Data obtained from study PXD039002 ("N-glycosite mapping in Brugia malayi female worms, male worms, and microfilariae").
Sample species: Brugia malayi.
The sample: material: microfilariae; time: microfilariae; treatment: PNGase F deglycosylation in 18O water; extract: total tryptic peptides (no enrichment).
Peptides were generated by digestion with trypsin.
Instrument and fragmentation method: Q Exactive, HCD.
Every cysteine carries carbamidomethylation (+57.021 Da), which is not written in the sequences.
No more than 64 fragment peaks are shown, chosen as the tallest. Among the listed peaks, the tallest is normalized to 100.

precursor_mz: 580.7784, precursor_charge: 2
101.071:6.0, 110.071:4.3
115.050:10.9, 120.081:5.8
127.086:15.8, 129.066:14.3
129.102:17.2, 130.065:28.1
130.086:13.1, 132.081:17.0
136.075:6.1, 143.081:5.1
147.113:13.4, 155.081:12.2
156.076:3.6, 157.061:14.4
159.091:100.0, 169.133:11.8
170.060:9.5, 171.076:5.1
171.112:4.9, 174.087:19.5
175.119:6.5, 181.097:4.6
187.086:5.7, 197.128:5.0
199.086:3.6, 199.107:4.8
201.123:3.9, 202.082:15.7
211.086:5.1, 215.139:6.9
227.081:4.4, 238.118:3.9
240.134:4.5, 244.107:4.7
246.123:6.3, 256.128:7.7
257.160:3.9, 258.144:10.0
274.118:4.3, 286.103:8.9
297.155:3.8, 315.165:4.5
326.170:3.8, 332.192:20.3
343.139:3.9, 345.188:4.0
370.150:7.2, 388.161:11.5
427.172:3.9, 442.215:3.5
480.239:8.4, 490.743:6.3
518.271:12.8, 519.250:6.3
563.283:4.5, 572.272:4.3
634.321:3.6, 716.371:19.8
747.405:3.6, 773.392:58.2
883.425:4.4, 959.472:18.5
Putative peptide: NSWGPTWGQK [confident, 99%]
Molecular formula: C53H73N15O15 | Calculated mass: 1159.5411 Da | Precursor mass error: +1.0 ppm | Cleavages seen: 6 of 9 | Observed mass: 1159.542 Da
What each peak is: imm. Q (101.071), internal-GP-CO (127.086), y1-H2O+ (129.102), y1-NH3+ (130.086), y1+ (147.113), internal-GP (155.081), imm. W (159.091), internal-PT-CO (171.112), a2+ (174.087), internal-PT-H2O (181.097), internal-PT (199.107), b2+ (202.082), internal-GPT-H2O (238.118), internal-WG (244.107), internal-SW-CO (246.123), internal-GPT (256.128), y2-H2O+ (257.160), y2-NH3+ (258.144), internal-SW (274.118), y3-NH3+ (315.165), y3+ (332.192), b3-H2O+ (370.150), b3+ (388.161), b4-H2O+ (427.172), y8++ (480.239), y4+ (518.271), y6+ (716.371), y7+ (773.392), y8+ (959.472)